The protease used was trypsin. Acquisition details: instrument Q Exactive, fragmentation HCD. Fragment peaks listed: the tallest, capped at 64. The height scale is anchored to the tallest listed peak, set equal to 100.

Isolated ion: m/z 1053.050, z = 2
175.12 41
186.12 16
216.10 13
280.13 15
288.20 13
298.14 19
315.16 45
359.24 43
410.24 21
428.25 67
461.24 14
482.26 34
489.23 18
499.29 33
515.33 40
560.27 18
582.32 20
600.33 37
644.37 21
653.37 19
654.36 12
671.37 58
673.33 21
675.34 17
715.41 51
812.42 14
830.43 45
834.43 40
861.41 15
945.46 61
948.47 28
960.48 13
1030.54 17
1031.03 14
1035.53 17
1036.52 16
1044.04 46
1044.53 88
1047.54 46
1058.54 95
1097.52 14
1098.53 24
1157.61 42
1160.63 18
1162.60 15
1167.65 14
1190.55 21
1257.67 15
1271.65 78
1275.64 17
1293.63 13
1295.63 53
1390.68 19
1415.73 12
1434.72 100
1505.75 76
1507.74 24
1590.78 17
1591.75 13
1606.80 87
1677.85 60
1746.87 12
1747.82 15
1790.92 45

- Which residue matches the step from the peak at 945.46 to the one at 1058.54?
  The spacing of 113.08 matches leucine or isoleucine (L/I), whose residue mass is 113.08.

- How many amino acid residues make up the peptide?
  Residue count: 19.

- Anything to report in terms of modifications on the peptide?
  Yes. Reportable: carbamidomethylation on the N-terminus.

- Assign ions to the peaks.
    175.12 y1
  288.20 y2
  359.24 y3
  515.33 y5
  644.37 y6
  715.41 y7
  830.43 y8
  945.46 y9
  1058.54 y10
  1157.61 y11
  1271.65 y12
  1434.72 y13
  1505.75 y14
  1606.80 y15
  1677.85 y16
  1790.92 y17
  960.48 y18++
  186.12 b1
  315.16 b2
  428.25 b3
  499.29 b4
  600.33 b5
  671.37 b6
  834.43 b7
  948.47 b8
  1047.54 b9
  1160.63 b10
  1275.64 b11
  1390.68 b12
  812.42 y8-H2O
  298.14 b2-NH3
  410.24 b3-H2O
  482.26 b4-NH3
  582.32 b5-H2O
  1044.04 precursor-H2O++
  1044.53 precursor-NH3++

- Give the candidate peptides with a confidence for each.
  [Carbamidomethyl]-KEIATAYNVLDDAEGVALR (good); alternatively K[Carbamidomethyl]EIATAYNVLDDAEGVALR (speculative)
The site of the modification is ambiguous.

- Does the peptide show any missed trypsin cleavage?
  Yes, 1: after K1.

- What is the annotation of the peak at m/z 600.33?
  The annotation at m/z 600.33 is b5, which stands for the first 5 residues (KEIAT), charge 1+.

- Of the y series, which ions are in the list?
  y1, y2, y3, y5, y6, y7, y8, y9, y10, y11, y12, y13, y14, y15, y16, y17 and y18.

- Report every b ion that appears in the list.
  b1, b2, b3, b4, b5, b6, b7, b8, b9, b10, b11 and b12.